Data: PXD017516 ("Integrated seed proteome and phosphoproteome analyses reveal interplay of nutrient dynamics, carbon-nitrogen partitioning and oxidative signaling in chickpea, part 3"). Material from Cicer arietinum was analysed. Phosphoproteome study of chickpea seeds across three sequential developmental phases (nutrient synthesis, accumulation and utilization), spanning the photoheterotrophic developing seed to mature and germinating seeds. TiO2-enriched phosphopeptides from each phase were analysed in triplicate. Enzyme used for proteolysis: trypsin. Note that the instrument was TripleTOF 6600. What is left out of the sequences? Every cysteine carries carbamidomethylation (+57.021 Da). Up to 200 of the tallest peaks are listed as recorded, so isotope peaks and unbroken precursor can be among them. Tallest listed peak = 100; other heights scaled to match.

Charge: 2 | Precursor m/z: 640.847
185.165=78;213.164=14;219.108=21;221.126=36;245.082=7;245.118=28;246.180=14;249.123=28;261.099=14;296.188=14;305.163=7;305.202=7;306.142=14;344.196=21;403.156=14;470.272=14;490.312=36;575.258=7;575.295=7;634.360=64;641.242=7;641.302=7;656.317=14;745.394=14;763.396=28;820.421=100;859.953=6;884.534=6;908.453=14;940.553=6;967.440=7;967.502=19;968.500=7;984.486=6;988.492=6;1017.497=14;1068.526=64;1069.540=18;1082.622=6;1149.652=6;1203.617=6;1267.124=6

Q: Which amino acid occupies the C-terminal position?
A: K (lysine).

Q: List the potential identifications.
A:
* LVTFGEGSPFVK, 0.99

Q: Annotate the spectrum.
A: 185.165 is a2, 213.164 is b2, 246.180 is y2, 249.123 is TF internal, 344.196 is PFV internal, 490.312 is y4, 575.295 is y11-H2O 2+, 634.360 is y6, 745.394 is y7-H2O, 763.396 is y7, 820.421 is y8, 967.502 is y9, 968.500 is y9 isotope, 1017.497 is b10-H2O, 1068.526 is y10